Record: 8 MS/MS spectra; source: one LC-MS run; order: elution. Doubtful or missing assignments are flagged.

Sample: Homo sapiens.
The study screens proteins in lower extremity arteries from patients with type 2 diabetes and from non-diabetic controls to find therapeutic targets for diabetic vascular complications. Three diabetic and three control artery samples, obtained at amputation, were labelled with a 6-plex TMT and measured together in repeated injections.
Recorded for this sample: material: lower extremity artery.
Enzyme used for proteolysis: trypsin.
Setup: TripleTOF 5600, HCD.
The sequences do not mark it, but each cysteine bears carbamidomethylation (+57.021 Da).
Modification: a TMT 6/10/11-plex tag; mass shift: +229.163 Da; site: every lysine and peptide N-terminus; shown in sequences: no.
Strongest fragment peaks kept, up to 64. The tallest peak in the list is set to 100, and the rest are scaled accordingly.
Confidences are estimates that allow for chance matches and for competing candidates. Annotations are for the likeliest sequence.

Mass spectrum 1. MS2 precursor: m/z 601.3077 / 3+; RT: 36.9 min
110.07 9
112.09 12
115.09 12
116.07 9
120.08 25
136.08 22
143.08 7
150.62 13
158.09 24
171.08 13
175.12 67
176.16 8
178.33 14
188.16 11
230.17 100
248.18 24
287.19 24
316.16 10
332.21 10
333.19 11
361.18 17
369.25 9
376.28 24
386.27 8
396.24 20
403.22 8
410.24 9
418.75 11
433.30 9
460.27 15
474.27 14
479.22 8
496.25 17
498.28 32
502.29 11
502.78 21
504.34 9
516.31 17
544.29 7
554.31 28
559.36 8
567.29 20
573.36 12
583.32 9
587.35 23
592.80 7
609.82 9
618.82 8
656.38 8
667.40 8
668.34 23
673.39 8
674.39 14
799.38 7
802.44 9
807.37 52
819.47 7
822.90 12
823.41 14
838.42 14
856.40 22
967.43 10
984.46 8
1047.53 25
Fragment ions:
112.09: immonium R-17
120.08: immonium F
158.09: y(1)-17
175.12: y(1)
230.17: whole tag
287.19: b(1)
361.18: y(3)
498.28: b(8)^2+
554.31: b(4)
583.32: b(10)^2+
667.40: b(5)
807.37: y(7)
Proposed peptide: GPP[+15.9949]GLRGDP[+15.9949]GFEGER (60%); none of these (40%)

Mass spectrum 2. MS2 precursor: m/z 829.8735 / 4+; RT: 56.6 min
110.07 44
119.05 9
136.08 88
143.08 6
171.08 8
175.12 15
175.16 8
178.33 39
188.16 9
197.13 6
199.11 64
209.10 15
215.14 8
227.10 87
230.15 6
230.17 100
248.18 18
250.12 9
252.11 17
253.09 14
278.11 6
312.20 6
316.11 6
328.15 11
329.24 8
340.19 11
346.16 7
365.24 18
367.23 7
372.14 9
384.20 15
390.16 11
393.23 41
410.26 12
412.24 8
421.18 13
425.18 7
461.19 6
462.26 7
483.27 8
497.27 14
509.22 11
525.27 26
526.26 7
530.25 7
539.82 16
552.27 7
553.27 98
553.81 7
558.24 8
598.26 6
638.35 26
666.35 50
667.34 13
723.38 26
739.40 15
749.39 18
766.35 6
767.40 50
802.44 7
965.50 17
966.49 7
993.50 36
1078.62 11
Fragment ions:
110.07: immonium H
136.08: immonium Y
230.17: whole tag
328.15: internal-TPE
340.19: internal-PEL
346.16: internal-HHA
365.24: a(1)
393.23: b(1)
461.19: internal-HAHN[+0.9840]
525.27: a(2)
553.27: b(2)
638.35: a(3)
666.35: b(3)
739.40: a(4)
749.39: b(4)-18
767.40: b(4)
965.50: a(6)
993.50: b(6)
Proposed peptide: YCLTPEYPELGEPAHNHHAHN[+0.9840]YYNSA as its M+2 isotope (20%); YCLTPEYPELGEPAHN[+0.9840]HHAHNYYNSA as its M+2 isotope (20%); YCLTPEYPELGEPAHNHHAHNYYN[+0.9840]SA as its M+2 isotope (15%); none of these (45%)

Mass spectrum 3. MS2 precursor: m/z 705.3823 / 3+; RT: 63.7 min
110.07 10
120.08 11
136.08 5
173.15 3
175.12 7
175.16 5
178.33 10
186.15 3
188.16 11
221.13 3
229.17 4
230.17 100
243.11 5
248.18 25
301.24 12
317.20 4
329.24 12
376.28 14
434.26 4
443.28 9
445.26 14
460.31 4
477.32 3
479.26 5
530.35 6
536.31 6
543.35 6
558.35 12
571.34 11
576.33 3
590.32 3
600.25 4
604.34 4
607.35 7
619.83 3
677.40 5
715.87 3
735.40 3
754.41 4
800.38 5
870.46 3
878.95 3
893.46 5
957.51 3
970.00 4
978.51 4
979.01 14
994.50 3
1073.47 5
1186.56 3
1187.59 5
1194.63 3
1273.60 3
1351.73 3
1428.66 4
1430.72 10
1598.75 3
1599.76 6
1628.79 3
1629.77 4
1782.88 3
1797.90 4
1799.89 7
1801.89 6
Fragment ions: no ion series assigned
Proposed peptide: no reliable match

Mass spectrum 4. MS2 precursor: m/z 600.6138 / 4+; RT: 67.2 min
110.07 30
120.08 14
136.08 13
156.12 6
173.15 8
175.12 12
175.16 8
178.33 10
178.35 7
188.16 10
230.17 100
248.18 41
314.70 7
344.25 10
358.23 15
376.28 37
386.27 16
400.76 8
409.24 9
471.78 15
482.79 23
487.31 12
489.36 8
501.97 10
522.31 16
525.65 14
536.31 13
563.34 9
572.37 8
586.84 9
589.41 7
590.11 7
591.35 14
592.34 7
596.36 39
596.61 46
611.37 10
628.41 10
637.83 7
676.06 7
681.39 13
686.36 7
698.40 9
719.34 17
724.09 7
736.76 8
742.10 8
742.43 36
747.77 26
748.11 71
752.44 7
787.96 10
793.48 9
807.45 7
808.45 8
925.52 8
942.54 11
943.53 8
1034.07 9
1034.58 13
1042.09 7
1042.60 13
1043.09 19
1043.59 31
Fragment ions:
120.08: immonium F
230.17: whole tag
314.70: b(3)^2+
376.28: y(1)
386.27: b(1)
471.78: b(6)^2+
536.31: b(7)^2+
589.41: y(6)^2+
591.35: y(11)^3+
596.36: prec-17^4+
596.61: prec-17^4+ iso1
611.37: b(3)-17
698.40: b(4)-17
Proposed peptide: RIESLNEEIAFLKK and a sodium ion in place of a proton (+21.982 Da), position not fixed by the fragments (40%); none of these (60%)

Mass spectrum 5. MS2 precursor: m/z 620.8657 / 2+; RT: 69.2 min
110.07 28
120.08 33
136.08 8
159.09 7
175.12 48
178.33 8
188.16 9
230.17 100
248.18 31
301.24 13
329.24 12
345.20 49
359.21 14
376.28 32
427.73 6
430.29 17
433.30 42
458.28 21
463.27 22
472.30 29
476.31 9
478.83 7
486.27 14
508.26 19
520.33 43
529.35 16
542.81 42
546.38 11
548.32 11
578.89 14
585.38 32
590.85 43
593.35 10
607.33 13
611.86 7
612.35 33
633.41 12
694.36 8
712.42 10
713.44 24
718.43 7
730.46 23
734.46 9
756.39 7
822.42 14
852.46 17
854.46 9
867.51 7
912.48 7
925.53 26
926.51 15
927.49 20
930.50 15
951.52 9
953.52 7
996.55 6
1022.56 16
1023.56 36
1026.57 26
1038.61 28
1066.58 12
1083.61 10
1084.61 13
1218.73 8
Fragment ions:
120.08: immonium F
175.12: y(1)
230.17: whole tag
301.24: a(1)
329.24: b(1)
476.31: b(2)
611.86: prec-18^2+
612.35: prec-17^2+
854.46: b(5)
912.48: y(7)
925.53: a(6)
953.52: b(6)
Proposed peptide: VFLENVIR, carrying a sodium ion in place of a proton (+21.982 Da) at an undetermined site (40%); none of these (60%)

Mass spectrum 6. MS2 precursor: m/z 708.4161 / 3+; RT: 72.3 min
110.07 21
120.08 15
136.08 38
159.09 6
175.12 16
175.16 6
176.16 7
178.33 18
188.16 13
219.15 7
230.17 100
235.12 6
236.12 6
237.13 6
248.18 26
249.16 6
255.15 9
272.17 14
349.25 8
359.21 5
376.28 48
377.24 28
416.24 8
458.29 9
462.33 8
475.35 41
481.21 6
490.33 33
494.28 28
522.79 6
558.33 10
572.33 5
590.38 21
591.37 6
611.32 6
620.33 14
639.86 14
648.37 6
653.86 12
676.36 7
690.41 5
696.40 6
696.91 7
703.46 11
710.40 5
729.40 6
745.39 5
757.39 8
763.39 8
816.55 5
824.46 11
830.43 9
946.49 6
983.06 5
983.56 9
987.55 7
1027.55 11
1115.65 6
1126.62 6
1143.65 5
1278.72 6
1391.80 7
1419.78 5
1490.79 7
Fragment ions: no ion series assigned
Proposed peptide: unknown

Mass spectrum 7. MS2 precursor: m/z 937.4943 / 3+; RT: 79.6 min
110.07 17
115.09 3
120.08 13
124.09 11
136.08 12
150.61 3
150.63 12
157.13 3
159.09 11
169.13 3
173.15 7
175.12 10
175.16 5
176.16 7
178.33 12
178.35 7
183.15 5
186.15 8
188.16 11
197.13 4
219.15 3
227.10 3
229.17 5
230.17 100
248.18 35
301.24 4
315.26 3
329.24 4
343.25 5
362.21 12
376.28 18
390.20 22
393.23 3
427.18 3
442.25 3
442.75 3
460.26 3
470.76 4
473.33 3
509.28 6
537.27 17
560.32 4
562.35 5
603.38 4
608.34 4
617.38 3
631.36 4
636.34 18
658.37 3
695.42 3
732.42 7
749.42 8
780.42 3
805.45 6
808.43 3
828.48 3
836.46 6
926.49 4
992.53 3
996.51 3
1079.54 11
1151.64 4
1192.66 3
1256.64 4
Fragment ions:
120.08: immonium F
159.09: immonium W
230.17: whole tag
362.21: a(1)
376.28: y(1)
390.20: b(1)
509.28: a(2)
537.27: b(2)
562.35: y(2)
608.34: a(3)
636.34: b(3)
749.42: b(4)
805.45: y(5)
836.46: b(5)
1079.54: b(7)
Proposed peptide: CFVLSQDLAIRDELDGGEWK as its M+1 isotope (90%)
Monoisotopic mass: 2808.4522 Da | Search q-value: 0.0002

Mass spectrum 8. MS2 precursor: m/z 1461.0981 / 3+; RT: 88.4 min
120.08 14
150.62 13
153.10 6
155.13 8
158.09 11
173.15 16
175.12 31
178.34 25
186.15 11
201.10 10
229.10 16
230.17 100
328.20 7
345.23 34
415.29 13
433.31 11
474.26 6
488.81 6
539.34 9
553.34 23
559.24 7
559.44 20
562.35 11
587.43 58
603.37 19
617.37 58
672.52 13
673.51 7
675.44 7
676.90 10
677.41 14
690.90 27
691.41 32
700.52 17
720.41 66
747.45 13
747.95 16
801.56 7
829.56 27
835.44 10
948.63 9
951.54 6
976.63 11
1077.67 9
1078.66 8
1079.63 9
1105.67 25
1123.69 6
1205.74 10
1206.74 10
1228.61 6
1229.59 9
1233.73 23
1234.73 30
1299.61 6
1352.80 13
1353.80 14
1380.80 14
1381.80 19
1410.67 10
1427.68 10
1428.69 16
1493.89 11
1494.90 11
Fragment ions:
120.08: immonium F
158.09: y(1)-17
175.12: y(1)
201.10: internal-PM-28
229.10: internal-PM
230.17: whole tag
328.20: y(3)-17
345.23: y(3)
415.29: b(3)^2+
474.26: y(4)
488.81: b(4)^2+
553.34: b(5)^2+
559.24: internal-PMMQA
559.44: a(1)
587.43: b(1)
617.37: b(6)^2+
672.52: a(2)
690.90: b(7)^2+
691.41: b(7)^2+ iso1
700.52: b(2)
720.41: y(6)
747.45: b(8)^2+
747.95: b(8)^2+ iso1
801.56: a(3)
829.56: b(3)
835.44: y(7)
948.63: a(4)
976.63: b(4)
1077.67: a(5)
1105.67: b(5)
1205.74: a(6)
1206.74: a(6) iso1
1228.61: y(10)
1233.73: b(6)
1234.73: b(6) iso1
1352.80: a(7)
1353.80: a(7) iso1
1380.80: b(7)
1381.80: b(7) iso1
1410.67: y(12)-17
1427.68: y(12)
1428.69: y(12) iso1
1493.89: b(8)
1494.90: b(8) iso1
Proposed peptide: KIEFEQFLPMMQAISNNKDQATYEDFVEGLR as its M+2 isotope (95%)
Monoisotopic mass: 4378.2586 Da | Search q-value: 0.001